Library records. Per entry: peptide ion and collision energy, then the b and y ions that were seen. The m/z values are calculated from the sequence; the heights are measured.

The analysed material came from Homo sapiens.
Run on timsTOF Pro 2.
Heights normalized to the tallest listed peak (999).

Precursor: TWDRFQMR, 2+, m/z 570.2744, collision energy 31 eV
288.134	999	b2
434.218	329	y3
559.262	561	b4
581.286	999	y4
834.389	137	b6
852.414	274	y6
965.430	315	b7

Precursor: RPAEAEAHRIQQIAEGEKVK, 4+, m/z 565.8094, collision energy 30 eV
254.161	551	b2
263.143	909	b5^2
431.712	781	b8^2
454.241	295	b4
501.285	141	y9^2
509.762	717	b9^2
525.278	435	b5
565.314	525	y10^2
566.305	999	b10^2
630.334	871	b11^2
689.383	333	y6
694.363	333	b12^2
699.907	166	y12^2
768.436	141	y13^2
873.504	128	y8
903.995	128	y16^2
943.977	128	b17^2

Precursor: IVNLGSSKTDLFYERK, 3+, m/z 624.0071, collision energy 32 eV
327.203	413	b3
432.257	224	y3
595.320	190	y4
715.867	999	y12^2
829.431	396	y14^2
970.499	172	y7
1430.727	172	y12

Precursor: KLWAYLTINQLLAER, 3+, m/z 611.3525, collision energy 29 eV
244.645	890	y4^2
375.199	454	y3
488.283	400	y4
499.303	890	b4
601.367	872	y5
616.345	218	b10^2
729.425	254	y6
876.498	999	b7
956.552	200	y8

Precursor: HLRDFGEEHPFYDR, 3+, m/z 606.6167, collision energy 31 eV
349.169	655	y5^2
407.251	426	b3
428.209	442	b7^2
453.209	770	y3
522.278	606	b4
561.260	737	b9^2
669.347	622	b5
697.330	999	y5
726.368	328	b6
984.453	360	b8